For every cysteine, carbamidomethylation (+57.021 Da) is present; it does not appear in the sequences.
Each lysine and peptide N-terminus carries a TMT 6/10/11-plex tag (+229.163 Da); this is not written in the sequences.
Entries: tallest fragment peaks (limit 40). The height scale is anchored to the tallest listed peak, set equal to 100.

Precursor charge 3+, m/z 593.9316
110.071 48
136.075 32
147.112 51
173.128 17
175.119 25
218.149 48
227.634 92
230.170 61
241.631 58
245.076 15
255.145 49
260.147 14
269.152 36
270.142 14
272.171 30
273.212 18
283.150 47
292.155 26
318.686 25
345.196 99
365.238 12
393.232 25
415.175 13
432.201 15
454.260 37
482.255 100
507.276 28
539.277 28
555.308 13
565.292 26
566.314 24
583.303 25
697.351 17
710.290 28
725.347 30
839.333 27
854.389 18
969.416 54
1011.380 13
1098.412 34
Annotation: b2 at 482.255, b1 at 345.196, tag ion at 230.170, b2++ at 241.631, y2-NH3 at 255.145, Imm-H at 110.071, b3-H2O++ at 283.150, a2 at 454.260, y9 at 1098.412, Imm-Y at 136.075, y2 at 272.171, y5 at 710.290, y6 at 839.333, b3-H2O at 565.292, b3++ at 292.155, y1 at 175.119, b3 at 583.303, internal DE at 245.076, y3 at 432.201, y8 at 1011.380, a3 at 555.308, y3-NH3 at 415.175
Best match: DHTVSGDEDYCPR
Confidence: 0.99
Modified residues: only the fixed ones
Precursor error: -0.2 ppm
Intensity explained: 60%
Bonds covered: 10 of 12
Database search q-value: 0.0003
Source protein: Tyrosine-protein kinase BAZ1B (BAZ1B, Q9UIG0)
Residues: 943-955
Species: Homo sapiens

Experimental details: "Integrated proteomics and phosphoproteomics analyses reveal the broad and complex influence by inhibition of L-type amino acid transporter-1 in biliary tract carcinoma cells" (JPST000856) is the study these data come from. Sample species: Homo sapiens. Experimental condition: strain: KKU-100; material: biliary tract cancer cells; extract: whole proteome. The protease here was trypsin. Instrument | Q Exactive.